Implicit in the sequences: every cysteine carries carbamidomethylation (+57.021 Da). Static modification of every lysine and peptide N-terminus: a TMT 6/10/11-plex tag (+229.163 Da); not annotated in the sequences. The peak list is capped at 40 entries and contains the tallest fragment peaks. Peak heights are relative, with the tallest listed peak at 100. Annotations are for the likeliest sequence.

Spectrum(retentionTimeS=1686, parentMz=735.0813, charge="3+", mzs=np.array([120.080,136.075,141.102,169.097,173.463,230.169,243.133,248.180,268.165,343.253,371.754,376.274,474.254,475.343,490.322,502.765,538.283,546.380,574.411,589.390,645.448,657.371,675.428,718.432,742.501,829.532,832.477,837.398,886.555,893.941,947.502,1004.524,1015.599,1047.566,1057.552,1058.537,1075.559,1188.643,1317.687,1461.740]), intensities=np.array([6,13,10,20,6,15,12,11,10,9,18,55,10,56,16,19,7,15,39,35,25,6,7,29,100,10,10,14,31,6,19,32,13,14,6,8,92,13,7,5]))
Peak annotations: imm F = 120.080 | internal PA-CO = 141.102 | internal PA = 169.097 | intact tag = 230.169 | internal LE = 243.133 | internal PAV = 268.165 | b1 = 343.253 | y5++ = 371.754 | y1 = 376.274 | y2 = 475.343 | b2 = 490.322 | y3 = 574.411 | b3 = 589.390 | y4 = 645.448 | b4 = 718.432 | y5 = 742.501 | y6 = 829.532 | b5 = 832.477 | y7 = 886.555 | b6 = 947.502 | b7 = 1004.524 | y8 = 1015.599 | a8 = 1047.566 | b8-H2O = 1057.552 | b8-NH3 = 1058.537 | b8 = 1075.559 | b9 = 1188.643 | b10 = 1317.687 | b12 = 1461.740
Rank 1: LFVENDGALEGSPAVVK
Match confidence: 99%
Modified residues: only the fixed ones
Molecular formula: C94[13C]8H165N21[15N]2O30
Calculated monoisotopic mass: 2202.2302 Da
Mass error: -3.7 ppm
Matched intensity: 86%
Bond coverage: 16 of 16
From protein: Protein transport protein sec16 (CTHT_0067660, G0SGV0)
Residues: 1286-1302
Neutral mass: 2202.222 Da

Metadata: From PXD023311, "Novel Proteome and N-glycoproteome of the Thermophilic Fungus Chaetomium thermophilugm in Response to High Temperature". This one is from Thermochaetoides thermophila. Conditions of this sample: strain: CGMCC 3.17990; material: mycelium; medium: CCM medium; time: 3 days growth; temperature: 30, 50 and 55 °C mixed in one TMT set; fraction: 16. Digestion was done with trypsin. Fragmentation: HCD; instrument: Q Exactive Plus.